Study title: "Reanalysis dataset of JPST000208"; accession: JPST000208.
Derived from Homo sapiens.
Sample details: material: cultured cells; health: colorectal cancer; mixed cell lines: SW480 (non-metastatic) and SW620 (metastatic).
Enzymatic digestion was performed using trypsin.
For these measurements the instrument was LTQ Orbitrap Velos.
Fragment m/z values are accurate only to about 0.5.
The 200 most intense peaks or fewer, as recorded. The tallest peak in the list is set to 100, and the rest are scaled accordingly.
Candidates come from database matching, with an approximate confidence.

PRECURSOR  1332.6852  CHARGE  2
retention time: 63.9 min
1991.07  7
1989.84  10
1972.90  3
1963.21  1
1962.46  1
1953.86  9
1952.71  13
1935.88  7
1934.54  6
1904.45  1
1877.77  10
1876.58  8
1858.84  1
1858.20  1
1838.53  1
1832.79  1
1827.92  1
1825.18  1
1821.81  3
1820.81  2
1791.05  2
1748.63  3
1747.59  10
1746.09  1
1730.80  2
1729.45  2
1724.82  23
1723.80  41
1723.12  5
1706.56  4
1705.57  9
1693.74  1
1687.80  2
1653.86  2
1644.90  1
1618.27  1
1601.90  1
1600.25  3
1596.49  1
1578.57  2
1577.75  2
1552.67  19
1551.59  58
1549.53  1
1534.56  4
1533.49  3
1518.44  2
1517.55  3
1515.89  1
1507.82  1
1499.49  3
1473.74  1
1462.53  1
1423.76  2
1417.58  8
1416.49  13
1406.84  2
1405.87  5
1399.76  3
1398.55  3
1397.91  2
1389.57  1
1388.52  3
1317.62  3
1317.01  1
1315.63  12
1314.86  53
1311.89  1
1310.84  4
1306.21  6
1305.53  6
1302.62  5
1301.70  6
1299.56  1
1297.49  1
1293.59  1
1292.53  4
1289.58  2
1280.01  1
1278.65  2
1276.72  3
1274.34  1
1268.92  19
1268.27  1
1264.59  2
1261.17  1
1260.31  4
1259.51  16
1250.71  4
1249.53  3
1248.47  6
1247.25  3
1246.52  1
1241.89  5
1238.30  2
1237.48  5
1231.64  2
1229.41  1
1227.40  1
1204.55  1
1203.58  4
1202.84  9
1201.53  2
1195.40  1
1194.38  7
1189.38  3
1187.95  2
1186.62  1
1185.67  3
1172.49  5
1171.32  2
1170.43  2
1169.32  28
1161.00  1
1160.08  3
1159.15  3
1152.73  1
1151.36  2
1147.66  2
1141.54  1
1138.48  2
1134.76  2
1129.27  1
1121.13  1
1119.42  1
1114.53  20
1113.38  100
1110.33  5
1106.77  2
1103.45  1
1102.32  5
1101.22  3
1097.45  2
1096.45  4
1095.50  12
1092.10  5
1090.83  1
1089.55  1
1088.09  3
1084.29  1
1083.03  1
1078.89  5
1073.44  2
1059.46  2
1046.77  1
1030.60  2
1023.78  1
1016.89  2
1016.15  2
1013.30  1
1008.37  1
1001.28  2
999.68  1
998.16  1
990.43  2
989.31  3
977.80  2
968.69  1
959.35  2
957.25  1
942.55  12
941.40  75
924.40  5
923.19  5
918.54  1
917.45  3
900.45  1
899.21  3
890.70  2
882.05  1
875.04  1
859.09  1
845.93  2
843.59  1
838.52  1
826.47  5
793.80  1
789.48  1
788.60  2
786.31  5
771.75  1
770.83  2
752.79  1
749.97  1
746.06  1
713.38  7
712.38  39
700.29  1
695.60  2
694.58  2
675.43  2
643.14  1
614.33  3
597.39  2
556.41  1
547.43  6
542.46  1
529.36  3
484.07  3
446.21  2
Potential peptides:
* IVDRIDNDGDGFVTTEELKTWIK, 0.99
Molecular formula: C118H186N30O40; Precursor mass error: +4.3 ppm; Cleavages seen: 15 of 22; Source protein: Reticulocalbin-1 (RCN1, Q15293); Residues: 87-109
What each peak is: 1113.38: b10; 941.40: b8; 1551.59: y13; 1723.80: y15; 712.38: b6; 1169.32: y20 2+; 1724.82: y15 iso1; 1114.53: b10 iso1; 1552.67: y13 iso1; 1259.51: b22 2+; 1416.49: b13; 1952.71: y17; 1095.50: b10-H2O; 942.55: b8 iso1; 1747.59: b16; 1989.84: b18; 1877.77: b17 iso1; 1953.86: y17 iso1; 1202.84: b21 2+; 1417.58: b13 iso1; 1876.58: b17; 1935.88: y17-NH3; 713.38: b6 iso1; 1248.47: y10; 924.40: b8-NH3; 923.19: b8-H2O; 826.47: b7; 1517.55: b14; 1398.55: b13-H2O; 1748.63: b16 iso1; 1317.62: b12; 1821.81: y16-NH3; 1249.53: y10 iso1; 1499.49: b14-H2O; 484.07: b4; 1388.52: a13; 917.45: y7; 1972.90: b18-NH3; 1820.81: y16-H2O; 1147.66: y9; 597.39: b5; 1518.44: b14 iso1; 918.54: y7 iso1